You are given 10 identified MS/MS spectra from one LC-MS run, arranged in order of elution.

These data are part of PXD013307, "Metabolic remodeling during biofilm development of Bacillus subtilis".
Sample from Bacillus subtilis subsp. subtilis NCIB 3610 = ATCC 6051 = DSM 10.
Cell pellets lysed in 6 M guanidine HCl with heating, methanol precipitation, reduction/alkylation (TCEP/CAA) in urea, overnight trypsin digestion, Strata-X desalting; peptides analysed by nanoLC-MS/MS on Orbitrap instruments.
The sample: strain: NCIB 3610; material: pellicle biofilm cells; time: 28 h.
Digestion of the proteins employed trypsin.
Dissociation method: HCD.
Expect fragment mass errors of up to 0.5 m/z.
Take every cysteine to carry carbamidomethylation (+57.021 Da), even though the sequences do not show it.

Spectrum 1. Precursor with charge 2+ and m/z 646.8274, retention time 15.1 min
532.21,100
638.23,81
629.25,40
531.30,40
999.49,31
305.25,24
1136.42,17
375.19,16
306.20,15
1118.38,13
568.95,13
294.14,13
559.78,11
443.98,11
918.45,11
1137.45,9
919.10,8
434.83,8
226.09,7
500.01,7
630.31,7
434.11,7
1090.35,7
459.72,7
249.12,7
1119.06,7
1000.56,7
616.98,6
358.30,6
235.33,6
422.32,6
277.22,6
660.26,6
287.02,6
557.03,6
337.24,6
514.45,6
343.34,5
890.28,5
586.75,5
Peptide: RHPQNGVEAER
Estimated probability: 99%
Modified residues: none | Formula: C52H85N21O18 | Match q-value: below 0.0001 | Source protein: Putative formate dehydrogenase YrhE (yrhE, Q795Y4)
Annotated peaks: 638.23 = precursor-18^2+, 999.49 = y9, 1136.42 = y10, 375.19 = y3, 1118.38 = b10, 568.95 = y10^2+, 294.14 = b2, 559.78 = b10^2+ or y10-18^2+, 918.45 = b8, 1137.45 = y10 iso1, 459.72 = b8^2+, 1000.56 = y9 iso1, 358.30 = y3-17, 277.22 = b2-17, 660.26 = y6, 287.02 = y2-17

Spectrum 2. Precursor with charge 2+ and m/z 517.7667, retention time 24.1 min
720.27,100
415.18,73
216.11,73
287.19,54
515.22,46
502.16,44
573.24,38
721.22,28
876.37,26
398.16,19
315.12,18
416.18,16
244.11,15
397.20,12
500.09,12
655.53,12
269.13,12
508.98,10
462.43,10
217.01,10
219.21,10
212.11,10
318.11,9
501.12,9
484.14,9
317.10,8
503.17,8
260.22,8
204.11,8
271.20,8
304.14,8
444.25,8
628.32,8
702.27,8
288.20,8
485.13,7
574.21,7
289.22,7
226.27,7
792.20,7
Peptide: SAGVFASPNGK
Estimated probability: 99%
Modified residues: none | Formula: C45H71N13O15 | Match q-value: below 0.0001 | Source protein: Protein-arginine-phosphatase (ywlE, P39155)
Annotated peaks: 720.27 = y7, 415.18 = y4, 216.11 = b3, 287.19 = y6^2+, 515.22 = b6-18, 502.16 = y5, 573.24 = y6, 721.22 = y7 iso1, 876.37 = y9, 398.16 = y4-17, 315.12 = b4, 416.18 = y4 iso1, 397.20 = y4-18, 508.98 = precursor-18^2+, 318.11 = y3, 484.14 = y5-18, 503.17 = y5 iso1, 204.11 = y2, 444.25 = b5-18, 702.27 = y7-18, 574.21 = y6 iso1

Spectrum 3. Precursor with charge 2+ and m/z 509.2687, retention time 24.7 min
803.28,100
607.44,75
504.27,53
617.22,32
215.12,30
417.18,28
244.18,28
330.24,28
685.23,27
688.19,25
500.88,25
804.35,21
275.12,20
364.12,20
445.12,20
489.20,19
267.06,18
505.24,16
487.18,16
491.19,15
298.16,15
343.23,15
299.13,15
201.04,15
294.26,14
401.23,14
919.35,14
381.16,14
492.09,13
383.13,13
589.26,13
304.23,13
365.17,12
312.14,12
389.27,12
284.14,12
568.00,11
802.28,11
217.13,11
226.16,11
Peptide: TLDALSGGQR
Estimated probability: 99%
Modified residues: none | Formula: C41H72N14O16 | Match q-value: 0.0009 | Source protein: Fe(3+)-citrate import ATP-binding protein YfmF (yfmF, O34510)
Annotated peaks: 803.28 = y8, 504.27 = y5, 617.22 = y6, 215.12 = b2, 417.18 = y4, 330.24 = b3, 688.19 = y7, 804.35 = y8 iso1, 505.24 = y5 iso1, 487.18 = y5-17, 343.23 = y3-17, 401.23 = b4, 383.13 = b4-18, 312.14 = b3-18

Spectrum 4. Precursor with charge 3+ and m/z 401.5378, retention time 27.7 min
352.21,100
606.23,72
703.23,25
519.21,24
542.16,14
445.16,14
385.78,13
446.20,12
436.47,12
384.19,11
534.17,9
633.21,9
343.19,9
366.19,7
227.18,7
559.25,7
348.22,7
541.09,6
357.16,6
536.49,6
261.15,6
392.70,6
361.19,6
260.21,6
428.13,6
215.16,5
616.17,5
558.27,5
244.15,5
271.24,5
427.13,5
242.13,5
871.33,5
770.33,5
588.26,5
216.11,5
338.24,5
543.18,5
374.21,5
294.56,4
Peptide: MTVTHVWSGGK
Estimated probability: 99%
Modified residues: none | Formula: C53H83N15O15S | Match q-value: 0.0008 | Source protein: Calcium-transporting ATPase (yloB, O34431)
Annotated peaks: 352.21 = y10-18^3+ or y10-17^3+, 385.78 = y7^2+, 436.47 = y8^2+, 534.17 = y5, 633.21 = y6, 348.22 = y4, 536.49 = y10^2+, 261.15 = y3, 244.15 = y3-17, 871.33 = y8, 770.33 = y7

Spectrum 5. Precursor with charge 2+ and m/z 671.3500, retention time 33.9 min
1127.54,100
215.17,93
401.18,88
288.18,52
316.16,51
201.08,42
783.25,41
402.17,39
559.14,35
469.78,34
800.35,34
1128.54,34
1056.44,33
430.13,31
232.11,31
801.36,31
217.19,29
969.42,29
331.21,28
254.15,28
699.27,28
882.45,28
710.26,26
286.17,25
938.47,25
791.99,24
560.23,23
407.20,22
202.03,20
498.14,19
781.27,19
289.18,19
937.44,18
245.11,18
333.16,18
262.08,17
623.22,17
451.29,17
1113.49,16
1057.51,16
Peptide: TIASSTASSEFLK
Estimated probability: 99%
Modified residues: none | Formula: C58H96N14O22 | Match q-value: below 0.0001 | Source protein: Biotin biosynthesis cytochrome P450 (bioI, P53554)
Annotated peaks: 1127.54 = y11, 215.17 = b2, 1128.54 = y11 iso1, 1056.44 = y10, 969.42 = y9, 882.45 = y8, 710.26 = y6, 286.17 = b3, 407.20 = y3, 781.27 = y7, 623.22 = y5, 1057.51 = y10 iso1

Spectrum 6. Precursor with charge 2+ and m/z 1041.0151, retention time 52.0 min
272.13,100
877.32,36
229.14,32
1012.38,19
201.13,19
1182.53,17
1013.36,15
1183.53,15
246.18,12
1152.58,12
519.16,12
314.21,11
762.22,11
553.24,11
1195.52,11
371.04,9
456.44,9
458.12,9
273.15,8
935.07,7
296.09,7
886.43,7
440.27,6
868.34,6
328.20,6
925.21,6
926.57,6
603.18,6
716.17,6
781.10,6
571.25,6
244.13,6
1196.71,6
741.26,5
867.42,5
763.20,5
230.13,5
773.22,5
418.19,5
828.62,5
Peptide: KDTEELGIGVGDFVSFDPR
Estimated probability: 90%
Modified residues: none | Formula: C92H141N23O32 | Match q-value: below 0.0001 | Source protein: Putative aminopeptidase YhfE (yhfE, O07603)
Annotated peaks: 272.13 = y2, 1195.52 = y11, 886.43 = b8, 868.34 = b8-18, 328.20 = b3-17, 926.57 = b9-17, 716.17 = b6, 244.13 = b2, 867.42 = y7, 773.22 = b7

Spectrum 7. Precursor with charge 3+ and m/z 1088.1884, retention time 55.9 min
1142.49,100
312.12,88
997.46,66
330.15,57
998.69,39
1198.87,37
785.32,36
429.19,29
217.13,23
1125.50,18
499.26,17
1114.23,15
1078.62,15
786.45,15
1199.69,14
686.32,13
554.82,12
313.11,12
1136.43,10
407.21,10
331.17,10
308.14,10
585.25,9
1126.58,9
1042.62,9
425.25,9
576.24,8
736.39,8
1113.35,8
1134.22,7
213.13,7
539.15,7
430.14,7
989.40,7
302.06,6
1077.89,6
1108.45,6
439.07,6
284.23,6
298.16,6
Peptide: DTIVFCMIGAANRDPEAFEQPDVFNIHR
Estimated probability: 99%
Modified residues: only the fixed ones | Formula: C143H216N40O44S2 | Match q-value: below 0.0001 | Source protein: Pulcherriminic acid synthase (cypX, O34926)
Annotated peaks: 1142.49 = y20^2+, 312.12 = y2, 997.46 = y8, 330.15 = b3, 1198.87 = y21^2+, 785.32 = y6, 429.19 = b4, 217.13 = b2, 1125.50 = y9, 499.26 = y8^2+, 786.45 = y6 iso1, 686.32 = y5, 407.21 = y3-18, 1126.58 = y9 iso1, 1042.62 = y17^2+, 425.25 = y3, 576.24 = b5, 736.39 = b6, 1113.35 = y19^2+, 213.13 = y3^2+, 539.15 = y4, 430.14 = b4 iso1, 302.06 = a3, 1077.89 = y18^2+, 1108.45 = b10

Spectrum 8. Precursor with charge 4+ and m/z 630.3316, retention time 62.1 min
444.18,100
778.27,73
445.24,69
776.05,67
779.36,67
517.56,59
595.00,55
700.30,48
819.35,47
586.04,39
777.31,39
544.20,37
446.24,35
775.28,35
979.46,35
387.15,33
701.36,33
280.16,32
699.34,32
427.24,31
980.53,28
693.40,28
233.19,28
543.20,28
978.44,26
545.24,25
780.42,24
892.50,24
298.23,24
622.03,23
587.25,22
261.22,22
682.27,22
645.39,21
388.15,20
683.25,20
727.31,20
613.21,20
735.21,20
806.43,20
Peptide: GKSDFSLFSPYLEQLIEFNKR
Estimated probability: 99%
Modified residues: none | Formula: C117H176N28O34 | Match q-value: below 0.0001 | Source protein: Carboxypeptidase 1 (ypwA, P50848)
Annotated peaks: 517.56 = y12^3+, 819.35 = y13^2+, 775.28 = y12^2+, 693.40 = y5, 978.44 = b17^2+, 892.50 = y14^2+, 645.39 = y10^2+, 727.31 = y11^2+ or b13-18^2+, 735.21 = b7, 806.43 = y6

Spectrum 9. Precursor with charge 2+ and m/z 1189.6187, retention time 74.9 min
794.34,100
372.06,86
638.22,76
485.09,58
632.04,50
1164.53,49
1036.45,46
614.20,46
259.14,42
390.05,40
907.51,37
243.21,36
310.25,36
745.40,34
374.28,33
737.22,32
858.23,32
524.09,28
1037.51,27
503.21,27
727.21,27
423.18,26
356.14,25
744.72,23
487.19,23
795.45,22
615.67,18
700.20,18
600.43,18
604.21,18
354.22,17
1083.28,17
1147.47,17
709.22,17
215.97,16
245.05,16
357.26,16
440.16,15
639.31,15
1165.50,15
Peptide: EEMLELLNELQELGVNTLYK
Estimated probability: 99%
Modified residues: none | Formula: C105H172N24O36S | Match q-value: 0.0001 | Source protein: DNA ligase (ligA, O31498)
Annotated peaks: 794.34 = y7, 372.06 = b3-18, 638.22 = y5, 485.09 = b4-18, 632.04 = b5, 1164.53 = y10, 1036.45 = y9, 614.20 = b5-18, 259.14 = b2, 390.05 = b3, 907.51 = y8, 310.25 = y2, 745.40 = b6, 737.22 = y6, 858.23 = b7, 524.09 = y4, 1037.51 = y9 iso1, 503.21 = b4, 727.21 = b6-18, 423.18 = y3, 795.45 = y7 iso1, 604.21 = a5, 1083.28 = b9-18, 1147.47 = y10-17, 639.31 = y5 iso1, 1165.50 = y10 iso1

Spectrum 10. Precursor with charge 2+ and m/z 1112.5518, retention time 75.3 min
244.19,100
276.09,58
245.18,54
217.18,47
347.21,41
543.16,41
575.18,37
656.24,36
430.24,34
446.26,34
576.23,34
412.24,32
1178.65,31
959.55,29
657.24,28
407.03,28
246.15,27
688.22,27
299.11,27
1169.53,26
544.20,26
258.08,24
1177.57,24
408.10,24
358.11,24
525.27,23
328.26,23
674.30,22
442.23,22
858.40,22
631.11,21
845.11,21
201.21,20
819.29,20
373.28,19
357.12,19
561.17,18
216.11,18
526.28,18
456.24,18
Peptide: MLSQTLLEMTEQMIEVAEK
Estimated probability: 99%
Modified residues: none | Formula: C94H162N22O33S3 | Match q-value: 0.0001 | Source protein: Uncharacterized protein YppE (yppE, P50833)
Annotated peaks: 276.09 = y2, 217.18 = a2, 347.21 = y3, 543.16 = b5-18, 575.18 = y5, 656.24 = b6-18, 446.26 = y4, 688.22 = y6, 258.08 = y2-18, 1177.57 = y10, 674.30 = b6, 442.23 = b4-18, 819.29 = y7, 561.17 = b5